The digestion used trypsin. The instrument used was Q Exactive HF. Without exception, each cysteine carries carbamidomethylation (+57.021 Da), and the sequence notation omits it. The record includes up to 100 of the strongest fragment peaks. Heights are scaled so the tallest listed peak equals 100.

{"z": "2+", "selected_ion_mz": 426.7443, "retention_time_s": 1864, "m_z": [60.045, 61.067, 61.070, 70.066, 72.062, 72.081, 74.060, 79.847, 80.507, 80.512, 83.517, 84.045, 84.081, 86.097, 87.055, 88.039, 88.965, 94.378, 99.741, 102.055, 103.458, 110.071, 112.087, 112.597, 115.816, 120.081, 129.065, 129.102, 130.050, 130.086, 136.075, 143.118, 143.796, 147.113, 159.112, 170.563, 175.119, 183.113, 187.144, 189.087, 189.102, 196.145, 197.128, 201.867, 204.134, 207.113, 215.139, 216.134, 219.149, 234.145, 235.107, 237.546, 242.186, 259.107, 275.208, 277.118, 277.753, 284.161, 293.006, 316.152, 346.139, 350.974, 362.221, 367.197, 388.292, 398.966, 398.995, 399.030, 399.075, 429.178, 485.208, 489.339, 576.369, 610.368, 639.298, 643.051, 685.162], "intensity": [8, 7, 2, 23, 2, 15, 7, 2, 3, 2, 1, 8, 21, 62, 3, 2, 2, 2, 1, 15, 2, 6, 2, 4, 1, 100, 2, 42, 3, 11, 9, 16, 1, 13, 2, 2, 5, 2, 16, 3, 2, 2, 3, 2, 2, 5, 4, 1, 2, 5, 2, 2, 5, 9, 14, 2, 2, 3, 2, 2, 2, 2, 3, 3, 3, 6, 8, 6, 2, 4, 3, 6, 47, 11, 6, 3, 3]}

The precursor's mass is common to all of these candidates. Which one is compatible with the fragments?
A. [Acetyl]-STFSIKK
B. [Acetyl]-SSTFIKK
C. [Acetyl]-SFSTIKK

C; [Acetyl]-SFSTIKK. Counting the matched b and y ions gives 5 for A, 5 for B and 8 for C.

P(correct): 0.99
Annotated peaks: {"imm(S)": 60.045, "imm(T)": 74.060, "imm(K-NH3)": 84.081, "imm(L/I)": 86.097, "a1": 102.055, "imm(F)": 120.081, "y1-H2O": 129.102, "b1": 130.050, "y1-NH3": 130.086, "y1": 147.113, "int(TI-CO)": 187.144, "int(ST)": 189.087, "int(TI-H2O)": 197.128, "int(FS-CO)": 207.113, "int(TI)": 215.139, "int(FS)": 235.107, "int(IK)": 242.186, "b2-H2O": 259.107, "y2": 275.208, "b2": 277.118, "b3-H2O": 346.139, "y6++": 362.221, "y3": 388.292, "y4": 489.339, "y5": 576.369}